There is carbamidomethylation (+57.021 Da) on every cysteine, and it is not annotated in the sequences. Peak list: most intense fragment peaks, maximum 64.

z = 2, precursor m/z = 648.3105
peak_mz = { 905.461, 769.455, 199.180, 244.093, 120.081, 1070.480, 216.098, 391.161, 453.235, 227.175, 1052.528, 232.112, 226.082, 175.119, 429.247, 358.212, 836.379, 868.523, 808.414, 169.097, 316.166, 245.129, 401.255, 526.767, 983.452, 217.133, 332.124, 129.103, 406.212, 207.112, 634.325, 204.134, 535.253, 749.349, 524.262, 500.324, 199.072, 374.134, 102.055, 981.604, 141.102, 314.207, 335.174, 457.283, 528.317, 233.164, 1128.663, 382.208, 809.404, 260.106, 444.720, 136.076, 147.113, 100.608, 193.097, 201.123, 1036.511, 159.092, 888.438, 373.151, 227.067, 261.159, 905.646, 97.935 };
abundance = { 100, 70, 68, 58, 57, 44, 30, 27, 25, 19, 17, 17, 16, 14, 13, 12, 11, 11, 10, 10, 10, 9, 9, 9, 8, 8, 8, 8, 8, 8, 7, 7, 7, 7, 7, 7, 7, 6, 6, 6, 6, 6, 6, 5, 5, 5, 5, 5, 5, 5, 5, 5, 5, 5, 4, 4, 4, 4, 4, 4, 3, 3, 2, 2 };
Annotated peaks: y1 (175.119), y3 (524.262), y6 (808.414), y7 (905.461), y7²⁺ (453.235), y8 (1052.528), y8²⁺ (526.767), b2 (244.093), b3 (391.161), y7-NH3 (888.438), y7-NH3²⁺ (444.720), b2-H2O (226.082), b2-NH3 (227.067), b3-H2O (373.151), b3-NH3 (374.134), a2 (216.098), int(FP-CO) (217.133), int(FP) (245.129), int(PGNL) (382.208), imm E (102.055), imm F (120.081), imm Y (136.076), imm W (159.092)
Sequences that fit: {"NEFPGNLWYR": "99%"}
Molecular formula: C61H82N16O16
Monoisotopic mass: 1294.6095 Da
Error: -2.3 ppm
Share of listed intensity explained: 48%
Backbone bonds with an ion: 5 of 9
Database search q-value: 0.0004
Likely co-fragmented peptide: IISFSDVEAMGK/2 at m/z 648.83, with y1 (147.113), y2 (204.134), b2 (227.175), b3 (314.207), y3 (335.174), y4 (406.212), y5 (535.253), y6 (634.325), y7 (749.349), y8 (836.379), y9 (983.452), y10 (1070.480)

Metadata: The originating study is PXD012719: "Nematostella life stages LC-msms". Origin (species): Nematostella vectensis. Proteins were cut into peptides with trypsin. Mass spectrometer: Q Exactive. Fragmentation method: HCD.